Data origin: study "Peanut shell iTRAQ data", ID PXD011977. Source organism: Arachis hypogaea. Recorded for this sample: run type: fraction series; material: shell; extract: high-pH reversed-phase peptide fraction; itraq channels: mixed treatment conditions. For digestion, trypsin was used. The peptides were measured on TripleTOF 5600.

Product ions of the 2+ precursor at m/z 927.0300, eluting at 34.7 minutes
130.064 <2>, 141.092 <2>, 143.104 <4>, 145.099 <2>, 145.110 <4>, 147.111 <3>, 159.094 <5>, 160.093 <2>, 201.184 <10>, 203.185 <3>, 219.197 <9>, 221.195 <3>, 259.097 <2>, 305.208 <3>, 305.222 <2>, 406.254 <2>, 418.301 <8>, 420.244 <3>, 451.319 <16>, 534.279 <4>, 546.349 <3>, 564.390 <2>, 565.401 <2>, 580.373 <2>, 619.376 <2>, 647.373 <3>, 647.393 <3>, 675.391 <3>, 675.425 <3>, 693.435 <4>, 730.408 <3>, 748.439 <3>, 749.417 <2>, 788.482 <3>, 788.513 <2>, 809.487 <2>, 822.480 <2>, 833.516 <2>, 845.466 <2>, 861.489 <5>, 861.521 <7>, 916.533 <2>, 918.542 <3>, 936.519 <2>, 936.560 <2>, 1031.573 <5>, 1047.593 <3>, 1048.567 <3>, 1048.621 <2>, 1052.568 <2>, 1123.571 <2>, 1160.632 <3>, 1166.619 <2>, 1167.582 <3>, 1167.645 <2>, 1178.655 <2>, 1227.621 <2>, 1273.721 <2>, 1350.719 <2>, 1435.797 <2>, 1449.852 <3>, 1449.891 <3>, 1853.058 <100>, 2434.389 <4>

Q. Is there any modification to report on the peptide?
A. Reportable modification: yes; an iTRAQ 8-plex tag on the N-terminus and an iTRAQ 8-plex tag on K10.

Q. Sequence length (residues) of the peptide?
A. 10 amino acid residues.

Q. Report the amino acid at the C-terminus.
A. Residue: lysine (K).

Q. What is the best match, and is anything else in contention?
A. (itraq8)-LQELQDELEK(itraq8)
ID confidence: very high, 99%

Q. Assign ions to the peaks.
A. 418.301 is b1; 451.319 is y1; 546.349 is b2; 647.393 is a3; 675.391 is b3; 675.425 is y3-H2O; 693.435 is y3; 788.482 is b4; 822.480 is y4; 916.533 is b5; 1031.573 is b6; 1048.567 is y6-NH3; 1160.632 is b7; 1178.655 is y7

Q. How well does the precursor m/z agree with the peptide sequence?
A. Taking 927.0274 as the calculated m/z, the error equals +2.8 ppm.

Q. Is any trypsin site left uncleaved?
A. It has none.

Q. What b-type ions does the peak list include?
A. b1, b2, b3, b4, b5, b6 and b7.